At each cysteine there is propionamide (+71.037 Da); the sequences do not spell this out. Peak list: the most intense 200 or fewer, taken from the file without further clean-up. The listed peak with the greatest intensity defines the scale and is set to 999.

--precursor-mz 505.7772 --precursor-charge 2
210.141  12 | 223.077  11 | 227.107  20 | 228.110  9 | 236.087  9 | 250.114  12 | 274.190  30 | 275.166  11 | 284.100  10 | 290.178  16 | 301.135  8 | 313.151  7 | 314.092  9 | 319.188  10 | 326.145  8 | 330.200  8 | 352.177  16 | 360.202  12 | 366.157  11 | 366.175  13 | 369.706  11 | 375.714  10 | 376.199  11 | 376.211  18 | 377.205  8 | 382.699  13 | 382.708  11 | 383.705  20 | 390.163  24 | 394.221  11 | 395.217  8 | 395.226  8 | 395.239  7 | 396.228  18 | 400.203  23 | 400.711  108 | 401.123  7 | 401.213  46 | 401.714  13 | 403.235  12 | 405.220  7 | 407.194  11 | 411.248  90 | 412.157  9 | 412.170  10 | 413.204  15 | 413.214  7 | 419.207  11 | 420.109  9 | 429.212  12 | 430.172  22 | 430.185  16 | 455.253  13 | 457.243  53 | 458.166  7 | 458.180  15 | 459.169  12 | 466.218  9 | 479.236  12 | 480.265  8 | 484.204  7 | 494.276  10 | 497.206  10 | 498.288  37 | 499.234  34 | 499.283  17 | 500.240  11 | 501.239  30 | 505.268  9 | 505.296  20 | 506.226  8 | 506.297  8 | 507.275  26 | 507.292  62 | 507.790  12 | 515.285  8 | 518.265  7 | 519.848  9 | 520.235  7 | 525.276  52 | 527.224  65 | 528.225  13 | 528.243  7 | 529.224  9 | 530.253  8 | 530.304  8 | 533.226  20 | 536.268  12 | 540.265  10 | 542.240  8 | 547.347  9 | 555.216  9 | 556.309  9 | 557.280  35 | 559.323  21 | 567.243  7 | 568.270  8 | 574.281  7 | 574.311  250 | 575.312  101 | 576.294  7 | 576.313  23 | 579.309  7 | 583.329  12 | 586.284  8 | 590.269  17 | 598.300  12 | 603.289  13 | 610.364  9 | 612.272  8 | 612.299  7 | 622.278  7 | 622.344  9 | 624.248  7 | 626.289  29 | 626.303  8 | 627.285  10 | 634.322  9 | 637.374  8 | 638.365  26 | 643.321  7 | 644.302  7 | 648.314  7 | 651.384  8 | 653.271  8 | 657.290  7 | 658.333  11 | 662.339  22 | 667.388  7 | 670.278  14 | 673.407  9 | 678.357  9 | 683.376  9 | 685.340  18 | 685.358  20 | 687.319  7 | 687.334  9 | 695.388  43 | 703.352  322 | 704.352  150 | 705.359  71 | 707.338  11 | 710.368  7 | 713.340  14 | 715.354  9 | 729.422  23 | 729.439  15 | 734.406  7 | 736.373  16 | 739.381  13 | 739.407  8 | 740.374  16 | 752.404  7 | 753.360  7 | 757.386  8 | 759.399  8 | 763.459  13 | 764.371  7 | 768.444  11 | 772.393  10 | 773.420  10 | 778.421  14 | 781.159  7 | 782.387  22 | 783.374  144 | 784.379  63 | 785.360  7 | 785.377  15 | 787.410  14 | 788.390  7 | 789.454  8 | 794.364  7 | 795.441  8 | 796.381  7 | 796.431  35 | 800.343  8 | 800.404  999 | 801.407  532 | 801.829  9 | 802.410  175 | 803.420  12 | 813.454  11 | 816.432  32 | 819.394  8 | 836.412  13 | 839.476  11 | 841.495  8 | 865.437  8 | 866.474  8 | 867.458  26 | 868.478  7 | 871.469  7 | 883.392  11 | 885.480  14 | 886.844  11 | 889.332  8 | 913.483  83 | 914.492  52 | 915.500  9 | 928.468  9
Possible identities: {"PLPEYHVR": "firm"}
PTMs: none; Molecular formula: C47H71N13O12; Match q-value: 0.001; Precursor neutral mass: 1009.540 Da
Peak assignments: 274.190 y2; 411.248 y3; 574.311 y4; 703.352 y5; 352.177 y5 2+; 800.404 y6; 400.711 y6 2+; 913.483 y7; 457.243 y7 2+; 394.221 y3-NH3; 557.280 y4-NH3; 685.340 y5-H2O; 782.387 y6-H2O; 783.374 y6-NH3; 390.163 int. PEY; 430.172 int. EYH; 527.224 int. PEYH; 626.289 int. PEYHV; 401.213 y6 2+ isotope; 401.714 y6 2+ 2nd isotope; 528.225 int. PEYH isotope; 529.224 int. PEYH 2nd isotope; 575.312 y4 isotope; 576.313 y4 2nd isotope; 704.352 y5 isotope; 705.359 y5 2nd isotope; 784.379 y6-NH3 isotope; 785.377 y6-NH3 2nd isotope; 801.407 y6 isotope; 802.410 y6 2nd isotope; 803.420 y6 3rd isotope; 914.492 y7 isotope; 915.500 y7 2nd isotope

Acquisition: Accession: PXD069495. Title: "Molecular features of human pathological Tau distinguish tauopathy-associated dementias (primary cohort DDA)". Biological source: Homo sapiens. The sample: material: cerebral cortex; clinical group: chronic traumatic encephalopathy; extract: sarkosyl-insoluble fraction. Peptides were generated by digestion with trypsin. Run on timsTOF Pro.